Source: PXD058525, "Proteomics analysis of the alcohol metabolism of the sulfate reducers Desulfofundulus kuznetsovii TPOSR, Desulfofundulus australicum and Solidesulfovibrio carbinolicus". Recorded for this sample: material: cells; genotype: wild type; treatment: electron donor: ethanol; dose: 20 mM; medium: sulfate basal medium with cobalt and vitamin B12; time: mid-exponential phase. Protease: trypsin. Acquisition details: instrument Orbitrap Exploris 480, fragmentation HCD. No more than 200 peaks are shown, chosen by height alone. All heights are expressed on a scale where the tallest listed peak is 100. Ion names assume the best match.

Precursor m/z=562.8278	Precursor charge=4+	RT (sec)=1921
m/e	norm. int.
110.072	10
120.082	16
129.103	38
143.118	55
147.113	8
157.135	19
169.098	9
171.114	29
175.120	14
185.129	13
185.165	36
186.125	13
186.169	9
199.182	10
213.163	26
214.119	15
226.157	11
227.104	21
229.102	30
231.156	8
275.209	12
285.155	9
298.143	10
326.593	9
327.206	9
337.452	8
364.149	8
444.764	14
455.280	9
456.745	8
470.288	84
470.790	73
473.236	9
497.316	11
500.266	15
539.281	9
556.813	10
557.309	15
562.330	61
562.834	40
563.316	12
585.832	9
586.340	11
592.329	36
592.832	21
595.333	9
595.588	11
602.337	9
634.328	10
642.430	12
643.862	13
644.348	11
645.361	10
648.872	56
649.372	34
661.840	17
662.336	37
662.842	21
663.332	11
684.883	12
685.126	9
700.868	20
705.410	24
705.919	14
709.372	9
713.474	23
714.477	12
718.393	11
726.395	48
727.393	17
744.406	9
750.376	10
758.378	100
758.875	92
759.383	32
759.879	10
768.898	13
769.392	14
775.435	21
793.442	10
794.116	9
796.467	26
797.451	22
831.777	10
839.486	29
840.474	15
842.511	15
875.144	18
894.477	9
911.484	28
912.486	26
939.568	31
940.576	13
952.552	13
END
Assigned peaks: Imm-H at 110.07 | y1-H2O+ at 129.10 | y1+ at 147.11 | y2+ at 275.21 | int QGV at 285.16 | b4+ at 455.28 | y9++ at 456.75 | y10++ at 500.27 | y11++ at 556.81 | y12++ at 592.33 | y12++ isotope at 592.83 | y13++ at 648.87 | y13++ isotope at 649.37 | y14++ at 705.41 | b7-NH3+ at 709.37 | b7+ at 726.40 | b7+ isotope at 727.39 | y8+ at 775.44 | b8+ at 839.49 | y9-H2O+ at 894.48 | b9+ at 952.55
Possible sequences:
#1 LRGQGVDILIALSHAGLSGDKK (99%)
PTMs: none
Molecular formula: C98H170N30O30
Error: +5.4 ppm
Matched intensity: 22%
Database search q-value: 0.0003
Protein: Multifunctional 2',3'-cyclic-nucleotide 2'-phosphodiesterase/5'-nucleotidase/3'-nucleotidase (C3Y92_01290, A0A4P6HHW5)
Position in protein: 208-229
Order taken from the database: L1-Q4, G5-D7, A15-D20